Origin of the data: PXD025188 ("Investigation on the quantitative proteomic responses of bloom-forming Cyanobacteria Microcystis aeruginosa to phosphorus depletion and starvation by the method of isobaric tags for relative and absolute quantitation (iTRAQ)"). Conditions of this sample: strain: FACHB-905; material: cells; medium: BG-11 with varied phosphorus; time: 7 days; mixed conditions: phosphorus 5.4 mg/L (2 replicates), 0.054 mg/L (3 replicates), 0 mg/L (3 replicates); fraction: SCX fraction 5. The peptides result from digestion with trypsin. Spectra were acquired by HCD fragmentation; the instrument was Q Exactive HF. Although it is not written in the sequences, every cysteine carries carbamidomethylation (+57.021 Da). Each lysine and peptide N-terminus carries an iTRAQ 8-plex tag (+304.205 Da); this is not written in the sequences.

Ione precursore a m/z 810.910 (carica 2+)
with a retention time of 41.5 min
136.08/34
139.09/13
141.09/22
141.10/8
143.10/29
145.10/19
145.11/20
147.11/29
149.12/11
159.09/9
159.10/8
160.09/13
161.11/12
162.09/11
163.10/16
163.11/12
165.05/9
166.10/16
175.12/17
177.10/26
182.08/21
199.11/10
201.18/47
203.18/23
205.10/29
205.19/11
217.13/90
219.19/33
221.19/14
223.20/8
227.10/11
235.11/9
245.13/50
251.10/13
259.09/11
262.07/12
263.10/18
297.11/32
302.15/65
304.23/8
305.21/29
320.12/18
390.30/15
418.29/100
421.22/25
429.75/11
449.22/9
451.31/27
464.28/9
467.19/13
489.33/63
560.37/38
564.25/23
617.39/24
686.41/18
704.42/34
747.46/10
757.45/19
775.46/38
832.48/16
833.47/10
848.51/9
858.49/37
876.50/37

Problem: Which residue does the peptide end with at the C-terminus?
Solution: Y (tyrosine).

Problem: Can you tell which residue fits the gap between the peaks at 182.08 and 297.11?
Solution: For a gap of 115.03, the match is aspartate (D), with residue mass 115.03.

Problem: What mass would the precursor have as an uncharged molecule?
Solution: Applying (m/z − 1.00728) × 2 yields 1619.805 Da.

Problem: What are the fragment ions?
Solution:
m/z 182.08: y1
m/z 297.11: y2
m/z 418.29: b1
m/z 489.33: b2
m/z 560.37: b3
m/z 617.39: b4
m/z 704.42: b5
m/z 775.46: b6
m/z 876.50: b7
m/z 686.41: b5-H2O
m/z 757.45: b6-H2O
m/z 858.49: b7-H2O
m/z 390.30: a1
m/z 747.46: a6
m/z 848.51: a7
m/z 302.15: int. PFG
m/z 320.12: int. GFD
m/z 449.22: int. PFGF
m/z 467.19: int. FGFD
m/z 564.25: int. PFGFD
m/z 136.08: imm(Y)
m/z 305.21: whole tag

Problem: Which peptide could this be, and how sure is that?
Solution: LAAGSATPFGFDY (very high, 99%)

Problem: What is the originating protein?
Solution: Porin type major outer membrane protein (MAE_06090, B0JPC0), residues 241 to 253.

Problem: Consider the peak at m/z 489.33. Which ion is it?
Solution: The m/z 489.33 peak is b2, meaning the first 2 residues (LA), charge 1+.